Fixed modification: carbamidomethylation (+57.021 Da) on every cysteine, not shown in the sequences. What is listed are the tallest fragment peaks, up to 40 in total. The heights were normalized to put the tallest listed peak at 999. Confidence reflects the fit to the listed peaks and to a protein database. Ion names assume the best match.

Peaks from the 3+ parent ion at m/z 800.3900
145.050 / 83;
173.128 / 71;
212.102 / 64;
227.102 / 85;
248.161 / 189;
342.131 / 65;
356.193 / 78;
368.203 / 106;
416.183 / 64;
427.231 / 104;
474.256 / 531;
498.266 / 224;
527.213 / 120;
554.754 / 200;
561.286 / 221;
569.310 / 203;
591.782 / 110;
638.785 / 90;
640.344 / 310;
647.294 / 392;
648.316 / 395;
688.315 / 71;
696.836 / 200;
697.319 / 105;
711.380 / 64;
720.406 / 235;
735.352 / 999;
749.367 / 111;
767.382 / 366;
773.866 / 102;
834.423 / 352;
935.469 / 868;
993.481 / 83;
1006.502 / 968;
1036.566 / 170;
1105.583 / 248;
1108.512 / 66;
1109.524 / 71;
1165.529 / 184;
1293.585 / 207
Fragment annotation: [(248.161, "y2 +TK"), (474.256, "y4 +PE"), (561.286, "y5 +S"), (648.316, "y6 +S"), (735.352, "y7 +S"), (834.423, "y8 +V"), (935.469, "y9 +T"), (1006.502, "y10 +A"), (1105.583, "y11 +V"), (212.102, "b2 +PN"), (368.203, "b3 +R"), (767.382, "b7"), (993.481, "b9 +PE"), (1108.512, "b10 +D"), (554.754, "b10²⁺"), (1165.529, "b11 +G"), (1293.585, "b12 +Q"), (647.294, "b12²⁺"), (696.836, "b13²⁺ +V"), (749.367, "b7-H2O"), (638.785, "b12-NH3²⁺"), (688.315, "b13-NH3²⁺"), (773.866, "b15-H2O²⁺"), (227.102, "internal PE"), (342.131, "internal PED"), (356.193, "internal GQVA"), (527.213, "internal PEDGQ"), (1109.524, "b10 M+1")]
Leading candidate: PNRPQSSPEDGQVATVSSSPETK isolated at M+1 (90%)
Calculated monoisotopic mass: 2397.1408 Da
Explained intensity: 81%
Backbone bonds with an ion: 15 of 22
Neutral mass: 2398.148 Da (M+1 peak)
Residues whose order the peaks leave open: P1-N2, P4-S7, P8-E9, P20-E21, T22-K23

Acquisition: organism=Homo sapiens. The protein sample was treated with trypsin for digestion. The data were collected using HCD fragmentation.